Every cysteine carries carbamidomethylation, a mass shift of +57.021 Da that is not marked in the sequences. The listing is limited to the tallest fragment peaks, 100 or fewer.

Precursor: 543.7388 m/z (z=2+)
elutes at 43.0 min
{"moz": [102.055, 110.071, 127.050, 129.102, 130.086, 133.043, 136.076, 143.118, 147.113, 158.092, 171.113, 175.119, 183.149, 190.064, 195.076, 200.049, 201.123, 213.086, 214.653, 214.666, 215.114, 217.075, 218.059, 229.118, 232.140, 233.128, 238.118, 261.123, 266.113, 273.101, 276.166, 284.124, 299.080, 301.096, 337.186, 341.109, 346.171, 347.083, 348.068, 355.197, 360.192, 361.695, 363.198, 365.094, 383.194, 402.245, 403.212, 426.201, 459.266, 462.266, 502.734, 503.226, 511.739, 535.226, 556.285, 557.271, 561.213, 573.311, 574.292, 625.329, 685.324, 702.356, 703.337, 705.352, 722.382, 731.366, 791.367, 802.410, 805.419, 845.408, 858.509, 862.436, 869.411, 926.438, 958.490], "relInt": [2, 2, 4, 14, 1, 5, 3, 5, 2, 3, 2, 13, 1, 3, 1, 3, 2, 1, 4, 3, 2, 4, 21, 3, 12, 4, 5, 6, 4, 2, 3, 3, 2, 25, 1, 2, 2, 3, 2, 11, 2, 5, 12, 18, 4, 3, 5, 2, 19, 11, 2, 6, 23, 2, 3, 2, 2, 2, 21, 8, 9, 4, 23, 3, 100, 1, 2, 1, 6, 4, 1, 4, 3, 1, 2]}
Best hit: CGM[+15.9949]PYVSTR
Probability correct: 0.99
Mods: oxidation on M3 | Chemical formula: C44H71N13O15S2 | Mass error: -0.3 ppm | Share of listed intensity explained: 58% | Bonds covered: 8 of 8 | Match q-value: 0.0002 | Measured neutral mass: 1085.463 Da
Fragment assignments: 133.04 a1, 136.08 Imm-Y, 158.09 y1-NH3, 175.12 y1, 190.06 a2, 200.05 b2-H2O, 218.06 b2, 233.13 internal PY-CO, 261.12 internal PY, 276.17 y2, 301.10 b3-CH4SO, 346.17 y3-NH3, 347.08 b3-H2O, 360.19 internal PYV, 361.70 y6++, 363.20 y3, 365.09 b3, 462.27 y4, 511.74 p-CH4SO++, 535.23 p-NH3++, 561.21 b5-CH4SO, 625.33 y5, 705.35 y6-NH3, 722.38 y6, 805.42 y7-CH4SO, 862.44 y8-CH4SO, 869.41 y7, 926.44 y8

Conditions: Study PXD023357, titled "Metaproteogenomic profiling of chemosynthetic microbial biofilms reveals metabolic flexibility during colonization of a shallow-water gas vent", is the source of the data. The sample: organism: microbial mat metagenome (Epsilon- and Gammaproteobacteria); material: filamentous microbial biofilm; setting: shallow-water marine gas vent, about 3 m depth; extract: total protein, Laemmli buffer and urea, in-gel trypsin digest; method: label-free nanoLC-MS/MS, C18, Q Exactive HF, data-dependent acquisition. Proteolysis was carried out with trypsin.